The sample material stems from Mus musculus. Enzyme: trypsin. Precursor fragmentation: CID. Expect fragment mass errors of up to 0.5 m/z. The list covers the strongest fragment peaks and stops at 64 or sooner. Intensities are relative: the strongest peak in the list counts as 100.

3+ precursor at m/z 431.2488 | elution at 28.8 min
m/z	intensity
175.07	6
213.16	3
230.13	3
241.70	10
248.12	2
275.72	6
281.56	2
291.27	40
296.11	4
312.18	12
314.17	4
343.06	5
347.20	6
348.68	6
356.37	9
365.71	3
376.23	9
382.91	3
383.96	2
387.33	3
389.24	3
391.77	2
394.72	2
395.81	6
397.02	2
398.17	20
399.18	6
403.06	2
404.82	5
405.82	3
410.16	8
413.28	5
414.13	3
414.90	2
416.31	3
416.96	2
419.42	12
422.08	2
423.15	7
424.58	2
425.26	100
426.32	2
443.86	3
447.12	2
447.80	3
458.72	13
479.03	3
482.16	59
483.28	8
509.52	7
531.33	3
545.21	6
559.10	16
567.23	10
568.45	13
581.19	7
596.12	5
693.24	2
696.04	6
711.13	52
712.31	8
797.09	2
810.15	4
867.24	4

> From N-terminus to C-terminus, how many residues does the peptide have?
It has 10 residues.

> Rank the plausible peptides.
#1 [TMT6plex]-PAPTDVGLHR - 99%

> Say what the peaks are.
425.26	y3
482.16	y4
711.13	b5
291.27	y5^2
398.17	b2
559.10	b9^2
312.18	y2
241.70	y4^2
356.37	b5^2
712.31	b5 isotope
581.19	y5
175.07	y1
348.68	y6^2
447.80	y8^2
426.32	y3 isotope

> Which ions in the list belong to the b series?
b2, b5 and b9.